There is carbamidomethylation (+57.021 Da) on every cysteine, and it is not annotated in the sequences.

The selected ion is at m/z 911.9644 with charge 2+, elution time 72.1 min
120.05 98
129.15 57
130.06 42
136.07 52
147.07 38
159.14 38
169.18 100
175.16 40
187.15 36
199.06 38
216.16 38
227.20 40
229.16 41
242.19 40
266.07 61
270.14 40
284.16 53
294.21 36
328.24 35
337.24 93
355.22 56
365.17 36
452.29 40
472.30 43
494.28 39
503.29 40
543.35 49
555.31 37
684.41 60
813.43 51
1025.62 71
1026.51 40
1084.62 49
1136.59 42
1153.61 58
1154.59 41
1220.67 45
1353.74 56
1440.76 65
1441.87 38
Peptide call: EGPVSSLQIVEENFFK
ID confidence: confident
Monoisotopic mass: 1821.9149 Da
Explained intensity: 59%
Bond coverage: 11 of 15
From protein: 28S ribosomal protein S22, mitochondrial (A0A913X3S3)
Protein positions: 306-321
Assignments:
147.07 → y1
294.21 → y2
555.31 → y4
684.41 → y5
813.43 → y6
1025.62 → y8
1153.61 → y9
1353.74 → y11
1440.76 → y12
187.15 → b2
284.16 → b3
129.15 → y1-H2O
169.18 → b2-H2O
266.07 → b3-H2O
365.17 → b4-H2O
452.29 → b5-H2O
159.14 → a2
355.22 → a4
120.05 → imm(F)
1026.51 → y8 iso1
1154.59 → y9 iso1
1441.87 → y12 iso1

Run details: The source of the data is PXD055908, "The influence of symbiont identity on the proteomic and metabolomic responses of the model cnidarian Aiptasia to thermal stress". Biological source: Exaiptasia diaphana. Sample conditions: material: host tissue fraction (symbionts removed). enzyme=trypsin. Fragment spectra were generated by HCD and measured on Orbitrap Fusion Lumos. Fragment tolerance: 0.5 m/z.